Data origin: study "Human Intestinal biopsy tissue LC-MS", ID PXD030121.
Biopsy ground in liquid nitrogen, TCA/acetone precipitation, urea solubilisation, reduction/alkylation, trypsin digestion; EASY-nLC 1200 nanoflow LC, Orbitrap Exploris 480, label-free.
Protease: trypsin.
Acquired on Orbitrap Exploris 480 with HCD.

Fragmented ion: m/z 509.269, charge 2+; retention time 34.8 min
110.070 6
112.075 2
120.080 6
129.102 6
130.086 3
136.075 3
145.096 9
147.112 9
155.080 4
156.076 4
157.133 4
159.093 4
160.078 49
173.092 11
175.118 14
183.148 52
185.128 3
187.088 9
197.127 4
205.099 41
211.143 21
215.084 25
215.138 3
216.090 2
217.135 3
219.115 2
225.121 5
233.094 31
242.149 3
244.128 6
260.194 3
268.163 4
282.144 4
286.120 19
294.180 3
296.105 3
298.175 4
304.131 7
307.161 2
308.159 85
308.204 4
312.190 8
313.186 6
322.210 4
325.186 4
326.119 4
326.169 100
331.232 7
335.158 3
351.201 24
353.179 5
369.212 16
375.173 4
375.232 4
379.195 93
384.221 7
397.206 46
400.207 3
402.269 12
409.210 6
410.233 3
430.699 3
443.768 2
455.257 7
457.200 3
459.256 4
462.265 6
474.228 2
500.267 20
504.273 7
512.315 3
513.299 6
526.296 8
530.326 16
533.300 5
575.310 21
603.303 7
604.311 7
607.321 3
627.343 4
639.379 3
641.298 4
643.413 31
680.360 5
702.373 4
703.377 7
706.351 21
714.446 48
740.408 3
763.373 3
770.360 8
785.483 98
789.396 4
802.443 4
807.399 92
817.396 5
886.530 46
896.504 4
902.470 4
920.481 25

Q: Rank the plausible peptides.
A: PLTMAELSR
P(correct): 99%

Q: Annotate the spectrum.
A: 175.118: y1; 183.148: a2; 211.143: b2; 244.128: y4-NH3²⁺; 286.120: int. TMA-H2O; 294.180: b3-H2O; 304.131: int. TMA; 312.190: b3; 375.232: y3; 500.267: precursor-H2O²⁺; 504.273: y4; 575.310: y5; 706.351: y6; 807.399: y7; 902.470: y8-H2O; 920.481: y8

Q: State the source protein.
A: Protein KTI12 homolog (KTI12, Q96EK9), residues 312 to 320.

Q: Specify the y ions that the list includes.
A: y1, y3, y4, y5, y6, y7 and y8.